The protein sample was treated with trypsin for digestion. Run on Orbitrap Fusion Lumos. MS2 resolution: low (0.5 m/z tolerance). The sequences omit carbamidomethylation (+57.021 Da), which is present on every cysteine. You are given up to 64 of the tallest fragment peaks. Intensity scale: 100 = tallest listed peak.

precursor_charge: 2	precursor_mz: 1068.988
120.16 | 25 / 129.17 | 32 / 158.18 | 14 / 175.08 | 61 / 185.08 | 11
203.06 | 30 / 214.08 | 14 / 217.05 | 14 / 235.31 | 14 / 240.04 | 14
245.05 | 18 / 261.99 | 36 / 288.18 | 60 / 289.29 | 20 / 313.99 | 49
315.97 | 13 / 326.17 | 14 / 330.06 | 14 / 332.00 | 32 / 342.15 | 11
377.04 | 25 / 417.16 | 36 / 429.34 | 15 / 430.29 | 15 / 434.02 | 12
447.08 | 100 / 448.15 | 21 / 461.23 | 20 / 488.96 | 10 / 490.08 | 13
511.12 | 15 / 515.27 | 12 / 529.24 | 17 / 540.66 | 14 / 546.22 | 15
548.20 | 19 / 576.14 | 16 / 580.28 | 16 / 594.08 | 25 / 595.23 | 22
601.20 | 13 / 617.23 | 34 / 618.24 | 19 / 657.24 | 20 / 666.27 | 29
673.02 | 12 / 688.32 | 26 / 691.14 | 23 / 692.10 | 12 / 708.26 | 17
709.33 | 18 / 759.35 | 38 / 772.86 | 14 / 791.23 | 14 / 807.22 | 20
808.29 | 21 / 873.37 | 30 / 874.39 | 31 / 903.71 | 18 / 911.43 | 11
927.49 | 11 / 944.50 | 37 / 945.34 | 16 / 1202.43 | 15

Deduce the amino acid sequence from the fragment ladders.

The precursor m/z of 1068.988 at charge 2+ translates to a neutral mass of 2135.961 Da.

y ladder, starting at 19.018 for water plus a proton, read from the C-terminus:
y1 175.08: +156.06 = R
y2 288.18: +113.10 = L/I
y3 417.16: +128.98 = E
y4 546.22: +129.06 = E
y5 617.23: +71.01 = A
y6 688.32: +71.09 = A
y7 759.35: +71.03 = A
y8 873.37: +114.02 = N
y9 944.50: +71.13 = A
y11 1202.43: +257.93 = perhaps E + E
Interval from the last y ion to the full peptide (MH+): 934.54 = an unresolved gap

b series, read from the N-terminus, starting from a proton (1.007):
b2 203.06: +202.05 = tentatively A + M, or D + S, or T + T, order unknown
b3 332.00: +128.94 = E
b4 447.08: +115.08 = D
b5 594.08: +147.00 = F
b6 708.26: +114.18 = N
b7 807.22: +98.96 = V

The complement of y 1202.43 lies 128.33 from b 807.22: K/Q

Result: (202.05 Da)EDFNV(K/Q)(257.93 Da)ANAAAEELR, incomplete where a mass is shown. Any L could be I.

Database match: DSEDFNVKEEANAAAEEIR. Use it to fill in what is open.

Gap 202.05 -> DS (202.059)
Gap 257.93 -> EE (258.085)
Peptide mass: 2135.961 Da (calculated).

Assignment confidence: very high, 99%
Ion assignments: F immonium at 120.16 | y1 at 175.08 | b2-H2O at 185.08 | b2 at 203.06 | y2 at 288.18 | b3-H2O at 313.99 | b3 at 332.00 | y3 at 417.16 | b4 at 447.08 | b4 isotope at 448.15 | y4-NH3 at 529.24 | y4 at 546.22 | b5-H2O at 576.14 | b5 at 594.08 | y5 at 617.23 | y6 at 688.32 | b6-NH3 at 691.14 | b6-NH3 isotope at 692.10 | b6 at 708.26 | y7 at 759.35 | b7 at 807.22 | y8 at 873.37 | y9 at 944.50 | y9 isotope at 945.34 | y11 at 1202.43